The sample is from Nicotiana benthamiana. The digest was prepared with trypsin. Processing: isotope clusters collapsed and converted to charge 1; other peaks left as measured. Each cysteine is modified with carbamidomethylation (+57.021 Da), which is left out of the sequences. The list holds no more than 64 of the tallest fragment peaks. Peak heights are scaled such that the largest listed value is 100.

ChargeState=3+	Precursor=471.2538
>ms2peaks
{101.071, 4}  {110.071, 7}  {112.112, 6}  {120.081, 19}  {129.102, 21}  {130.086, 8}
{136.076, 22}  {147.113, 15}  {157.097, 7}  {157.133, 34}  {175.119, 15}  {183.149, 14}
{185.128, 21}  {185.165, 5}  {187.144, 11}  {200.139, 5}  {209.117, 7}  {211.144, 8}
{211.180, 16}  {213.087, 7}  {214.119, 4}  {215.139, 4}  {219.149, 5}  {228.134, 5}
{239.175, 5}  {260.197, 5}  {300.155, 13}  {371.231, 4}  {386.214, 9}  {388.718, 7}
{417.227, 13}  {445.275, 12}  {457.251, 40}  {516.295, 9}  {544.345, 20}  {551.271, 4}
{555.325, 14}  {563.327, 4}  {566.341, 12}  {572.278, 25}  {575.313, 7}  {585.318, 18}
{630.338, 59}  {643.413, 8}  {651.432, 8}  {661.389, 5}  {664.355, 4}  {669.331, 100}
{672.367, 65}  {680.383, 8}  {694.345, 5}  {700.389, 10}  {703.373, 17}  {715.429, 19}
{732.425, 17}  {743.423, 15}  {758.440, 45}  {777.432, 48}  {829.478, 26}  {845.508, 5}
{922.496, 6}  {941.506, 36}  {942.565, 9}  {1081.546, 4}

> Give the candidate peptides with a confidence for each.
RLM[Oxidation]VNLPDAPNR (confidence 99%)

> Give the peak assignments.
y1: 175.119
b3^2: 209.117
y3: 386.214
b3: 417.227
y4: 457.251
b4: 516.295
b5-CH4SO: 566.341
y5: 572.278
b5: 630.338
y6: 669.331
a6: 715.429
b6: 743.423

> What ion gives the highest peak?
The ion y6 gives the peak at m/z 669.331; it corresponds to the last 6 residues (PDAPNR), charge 1+.

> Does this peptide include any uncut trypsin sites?
The sequence shows 1: after R1.

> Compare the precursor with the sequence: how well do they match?
The calculated value is m/z 471.2540, and the resulting error is -0.4 ppm.

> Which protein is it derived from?
Uncharacterized protein LOC104244168 (LOC104244168, A0A1U7YG86, Nicotiana sylvestris), residues 1110 to 1121 (not unique: other genes encoding it, 5).